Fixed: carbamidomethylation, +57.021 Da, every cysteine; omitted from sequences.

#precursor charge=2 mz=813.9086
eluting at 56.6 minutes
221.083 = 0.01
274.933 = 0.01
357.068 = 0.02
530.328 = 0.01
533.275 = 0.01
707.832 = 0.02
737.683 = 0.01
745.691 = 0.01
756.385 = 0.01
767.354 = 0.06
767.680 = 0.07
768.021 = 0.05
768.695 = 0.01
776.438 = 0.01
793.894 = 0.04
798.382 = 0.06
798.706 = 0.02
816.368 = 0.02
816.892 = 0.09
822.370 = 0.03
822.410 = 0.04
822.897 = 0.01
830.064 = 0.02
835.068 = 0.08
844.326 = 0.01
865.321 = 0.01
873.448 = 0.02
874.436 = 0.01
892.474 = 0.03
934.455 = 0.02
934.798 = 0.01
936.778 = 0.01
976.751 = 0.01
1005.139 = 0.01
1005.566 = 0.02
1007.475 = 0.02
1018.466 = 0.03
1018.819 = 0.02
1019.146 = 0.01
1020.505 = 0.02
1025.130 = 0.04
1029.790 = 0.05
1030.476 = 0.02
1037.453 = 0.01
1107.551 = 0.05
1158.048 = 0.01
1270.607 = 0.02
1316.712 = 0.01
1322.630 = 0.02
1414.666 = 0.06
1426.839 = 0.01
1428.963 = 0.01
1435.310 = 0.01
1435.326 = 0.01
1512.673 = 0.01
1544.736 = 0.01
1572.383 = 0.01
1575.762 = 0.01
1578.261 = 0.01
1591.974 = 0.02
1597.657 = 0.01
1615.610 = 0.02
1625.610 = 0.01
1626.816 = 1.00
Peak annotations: y12(2+) at 707.832; y7 at 873.448; y8 at 1020.505; y9 at 1107.551; y10 at 1270.607; y12 at 1414.666; precursor at 1626.816
Peptide: VIGSYSFNQDLVER - highly likely
Modified residues: none; Molecular formula: C72H111N19O24; Matched intensity: 49%; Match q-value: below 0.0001; Source protein: Aspartate carbamoyltransferase (pyrB, A0A1N5UUH5)

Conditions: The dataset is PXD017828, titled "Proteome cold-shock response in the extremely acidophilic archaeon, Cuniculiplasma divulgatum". The analysed material came from Cuniculiplasma divulgatum. Recorded for this sample: strain: S5 (JCM 30642T); material: cells; medium: modified DSMZ medium 88. Proteolysis was carried out with trypsin.